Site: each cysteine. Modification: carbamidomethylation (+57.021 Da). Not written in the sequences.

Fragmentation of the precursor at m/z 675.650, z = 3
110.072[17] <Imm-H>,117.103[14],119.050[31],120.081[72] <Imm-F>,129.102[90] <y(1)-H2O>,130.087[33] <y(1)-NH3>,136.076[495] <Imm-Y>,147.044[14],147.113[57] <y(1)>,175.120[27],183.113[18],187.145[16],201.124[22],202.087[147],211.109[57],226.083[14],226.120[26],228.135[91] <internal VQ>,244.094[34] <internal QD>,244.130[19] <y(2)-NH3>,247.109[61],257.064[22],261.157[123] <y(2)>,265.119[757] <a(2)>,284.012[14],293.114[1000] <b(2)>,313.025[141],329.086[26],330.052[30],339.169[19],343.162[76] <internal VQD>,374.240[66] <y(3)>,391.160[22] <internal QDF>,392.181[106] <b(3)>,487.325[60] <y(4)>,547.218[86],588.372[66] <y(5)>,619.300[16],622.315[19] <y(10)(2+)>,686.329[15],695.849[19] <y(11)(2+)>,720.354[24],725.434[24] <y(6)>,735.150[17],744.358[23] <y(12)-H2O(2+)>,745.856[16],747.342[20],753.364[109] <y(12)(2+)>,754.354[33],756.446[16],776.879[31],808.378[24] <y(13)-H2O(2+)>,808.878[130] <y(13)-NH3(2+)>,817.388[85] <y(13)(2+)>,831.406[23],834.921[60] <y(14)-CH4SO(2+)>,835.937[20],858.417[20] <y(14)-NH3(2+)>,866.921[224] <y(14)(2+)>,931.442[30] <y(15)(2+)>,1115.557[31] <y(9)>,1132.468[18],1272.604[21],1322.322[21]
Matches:
* YEVQDFQENM[+15.9949]HTLLNK (confidence 90%)
Modifications: oxidation on M10; Chemical formula: C88H133N23O30S; Explained intensity: 79%; Backbone bonds with an ion: 13 of 15; Neutral mass: 2023.928 Da; Stretches of unproven order: E8-M10

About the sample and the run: In terms of species, the sample is from Homo sapiens. Proteolysis was carried out with trypsin. Fragmentation technique: HCD.